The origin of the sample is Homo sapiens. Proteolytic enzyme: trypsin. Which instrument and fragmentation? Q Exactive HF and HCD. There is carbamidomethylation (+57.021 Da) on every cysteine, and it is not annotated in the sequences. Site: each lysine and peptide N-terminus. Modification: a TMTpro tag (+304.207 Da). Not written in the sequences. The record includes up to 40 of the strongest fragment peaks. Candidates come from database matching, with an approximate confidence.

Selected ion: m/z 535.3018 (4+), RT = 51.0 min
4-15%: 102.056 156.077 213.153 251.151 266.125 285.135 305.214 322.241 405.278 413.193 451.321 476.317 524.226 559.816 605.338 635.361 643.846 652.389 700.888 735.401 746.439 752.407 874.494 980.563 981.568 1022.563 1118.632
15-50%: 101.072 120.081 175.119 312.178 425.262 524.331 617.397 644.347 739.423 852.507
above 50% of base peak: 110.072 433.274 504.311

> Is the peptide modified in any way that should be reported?
No modification to report.

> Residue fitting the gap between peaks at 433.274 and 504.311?
The peaks are 71.037 apart, matching alanine (A) with residue mass 71.037.

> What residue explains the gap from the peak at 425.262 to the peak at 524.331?
A difference of 99.069 is observed; it matches valine (V), residue mass 99.068.

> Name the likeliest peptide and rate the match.
QALEQFHQLSQVLHR (prob. 0.99)

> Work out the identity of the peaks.
504.311 is b(2) | 110.072 is imm. H | 433.274 is b(1) | 425.262 is y(3) | 175.119 is y(1) | 312.178 is y(2) | 524.331 is y(4) | 101.072 is imm. Q | 120.081 is imm. F | 617.397 is b(3) | 852.507 is y(7) | 739.423 is y(6) | 102.056 is imm. E | 643.846 is b(8)²⁺ | 305.214 is whole tag | 266.125 is internal HQ | 476.317 is a(2) | 652.389 is y(5) | 285.135 is internal FH | 980.563 is y(8) | 413.193 is internal QFH | 746.439 is b(4) | 405.278 is a(1) | 874.494 is b(5) | 635.361 is y(5)-NH3 | 251.151 is internal LH

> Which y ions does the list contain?
y1, y2, y3, y4, y5, y6, y7 and y8.

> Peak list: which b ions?
b1, b2, b3, b4, b5 and b8.

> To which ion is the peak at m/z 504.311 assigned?
m/z 504.311 is assigned as b(2), that is, the first 2 residues (QA), charge 1+.

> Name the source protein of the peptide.
Anaphase-promoting complex subunit 2 (ANAPC2, Q9UJX6), residues 235 to 249.